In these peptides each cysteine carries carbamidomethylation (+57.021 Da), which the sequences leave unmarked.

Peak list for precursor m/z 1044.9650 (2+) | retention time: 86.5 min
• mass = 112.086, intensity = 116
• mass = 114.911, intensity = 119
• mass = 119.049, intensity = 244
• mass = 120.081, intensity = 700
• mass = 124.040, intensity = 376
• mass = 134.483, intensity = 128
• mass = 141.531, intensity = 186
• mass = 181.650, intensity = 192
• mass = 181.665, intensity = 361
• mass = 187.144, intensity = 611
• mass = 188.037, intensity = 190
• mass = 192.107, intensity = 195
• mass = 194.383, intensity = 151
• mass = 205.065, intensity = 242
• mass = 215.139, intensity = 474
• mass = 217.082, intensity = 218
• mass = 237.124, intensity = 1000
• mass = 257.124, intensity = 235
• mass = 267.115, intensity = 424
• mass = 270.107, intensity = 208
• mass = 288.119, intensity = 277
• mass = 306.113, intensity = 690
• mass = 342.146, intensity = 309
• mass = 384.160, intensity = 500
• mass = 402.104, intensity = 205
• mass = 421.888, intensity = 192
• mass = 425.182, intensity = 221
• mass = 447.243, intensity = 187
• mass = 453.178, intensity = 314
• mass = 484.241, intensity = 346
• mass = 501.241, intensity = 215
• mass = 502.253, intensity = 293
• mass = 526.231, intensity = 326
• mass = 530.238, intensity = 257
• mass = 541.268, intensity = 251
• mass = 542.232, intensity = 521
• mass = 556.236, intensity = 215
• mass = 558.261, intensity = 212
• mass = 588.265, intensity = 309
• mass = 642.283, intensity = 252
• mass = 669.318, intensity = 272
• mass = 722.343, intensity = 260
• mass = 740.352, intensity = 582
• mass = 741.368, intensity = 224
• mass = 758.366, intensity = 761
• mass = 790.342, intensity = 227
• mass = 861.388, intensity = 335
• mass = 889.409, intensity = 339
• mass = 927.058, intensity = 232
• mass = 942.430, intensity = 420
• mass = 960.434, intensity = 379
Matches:
  TISEAGQAMASTEGNVTGM[Oxidation]FA	0.90
Calculated monoisotopic mass: 2087.9140 Da; Precursor mass error: +0.7 ppm; Share of listed intensity explained: 58%; Neutral mass: 2087.915 Da; Stretches of unproven order: T1-I2, S3-A5, G6-A8, S11-V16, T17-G18, F20-A21
Explained peaks: 237.124 is y2+; 384.160 is y3+; 542.232 is y5+; 215.139 is b2+; 502.253 is b5+; 758.366 is b8+; 889.409 is b9+; 960.434 is b10+; 484.241 is b5-H2O+; 541.268 is b6-H2O+; 669.318 is b7-H2O+; 740.352 is b8-H2O+; 942.430 is b10-H2O+; 187.144 is a2+; 205.065 is internal GM[Oxidation]; 217.082 is internal SE; 257.124 is internal AGQ; 270.107 is internal SEA-H2O; 288.119 is internal SEA; 306.113 is internal TGM[Oxidation]; 453.178 is internal TGM[Oxidation]F; 120.081 is immonium F

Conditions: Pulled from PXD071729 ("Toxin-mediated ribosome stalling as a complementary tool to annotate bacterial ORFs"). Taxonomy: Mycobacterium tuberculosis H37Rv. Proteolysis was carried out with trypsin. Instrument = Orbitrap Eclipse.